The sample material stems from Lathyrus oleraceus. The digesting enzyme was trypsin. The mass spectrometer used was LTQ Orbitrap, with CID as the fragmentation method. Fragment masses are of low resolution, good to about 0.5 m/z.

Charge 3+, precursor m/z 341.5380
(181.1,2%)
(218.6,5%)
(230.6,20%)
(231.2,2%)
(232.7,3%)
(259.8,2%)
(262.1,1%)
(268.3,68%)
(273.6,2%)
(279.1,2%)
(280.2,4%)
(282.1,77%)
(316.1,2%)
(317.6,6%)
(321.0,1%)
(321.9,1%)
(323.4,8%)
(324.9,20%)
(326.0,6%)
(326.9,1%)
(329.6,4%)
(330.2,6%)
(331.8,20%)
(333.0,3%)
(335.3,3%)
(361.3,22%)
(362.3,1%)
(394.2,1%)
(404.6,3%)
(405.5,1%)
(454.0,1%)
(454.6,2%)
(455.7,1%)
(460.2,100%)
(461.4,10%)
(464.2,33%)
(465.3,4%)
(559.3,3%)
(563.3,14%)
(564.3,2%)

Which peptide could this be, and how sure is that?
IHNVVVVDK, confident, 99%

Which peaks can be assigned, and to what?
181.1 y3^2+, 230.6 y4^2+, 232.7 b4^2+, 280.2 y5^2+, 282.1 b5^2+, 331.8 b6^2+, 361.3 y3, 362.3 y3 iso1, 460.2 y4, 461.4 y4 iso1, 464.2 b4, 465.3 b4 iso1, 559.3 y5, 563.3 b5, 564.3 b5 iso1

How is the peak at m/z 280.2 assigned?
At m/z 280.2 the ion is y5^2+, which denotes the last 5 residues (VVVDK), charge 2+.